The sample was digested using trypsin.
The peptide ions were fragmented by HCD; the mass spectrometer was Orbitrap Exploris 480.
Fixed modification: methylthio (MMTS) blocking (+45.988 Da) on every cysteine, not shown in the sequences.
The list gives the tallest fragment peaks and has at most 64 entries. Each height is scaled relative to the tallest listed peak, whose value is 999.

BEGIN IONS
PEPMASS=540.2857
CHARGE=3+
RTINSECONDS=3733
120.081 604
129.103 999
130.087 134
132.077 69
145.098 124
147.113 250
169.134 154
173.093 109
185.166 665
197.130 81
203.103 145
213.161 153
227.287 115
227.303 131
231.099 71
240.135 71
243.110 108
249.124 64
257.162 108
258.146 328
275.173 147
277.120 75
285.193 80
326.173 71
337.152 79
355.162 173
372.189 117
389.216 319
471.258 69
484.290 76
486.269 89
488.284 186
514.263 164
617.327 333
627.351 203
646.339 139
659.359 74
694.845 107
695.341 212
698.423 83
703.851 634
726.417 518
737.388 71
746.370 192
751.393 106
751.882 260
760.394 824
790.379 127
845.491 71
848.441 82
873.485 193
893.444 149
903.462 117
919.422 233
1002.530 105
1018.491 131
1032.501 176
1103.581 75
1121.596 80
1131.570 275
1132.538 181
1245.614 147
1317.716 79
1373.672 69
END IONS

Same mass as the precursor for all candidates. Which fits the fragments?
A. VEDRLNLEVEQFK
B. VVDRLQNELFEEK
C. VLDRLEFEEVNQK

VLDRLEFEEVNQK (C). Matched b and y ion counts: 2 for A, 3 for B and 16 for C.

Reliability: almost certain
Ion assignments:
- immonium F, 120.081
- y1-H2O, 129.103
- y1-NH3, 130.087
- y1, 147.113
- a2, 185.166
- b2, 213.161
- internal NQ, 243.110
- internal EF-CO, 249.124
- y2-H2O, 257.162
- y2-NH3, 258.146
- y2, 275.173
- internal EF, 277.120
- y3-NH3, 372.189
- y3, 389.216
- y4-NH3, 471.258
- b4, 484.290
- y4, 488.284
- internal DRLE, 514.263
- y5, 617.327
- y10 2+, 646.339
- y11-H2O 2+, 694.845
- y11-NH3 2+, 695.341
- a6, 698.423
- y11 2+, 703.851
- b6, 726.417
- y6, 746.370
- y12-H2O 2+, 751.393
- y12-NH3 2+, 751.882
- y12 2+, 760.394
- a7, 845.491
- b7, 873.485
- y7, 893.444
- b8, 1002.530
- a9, 1103.581
- b9, 1131.570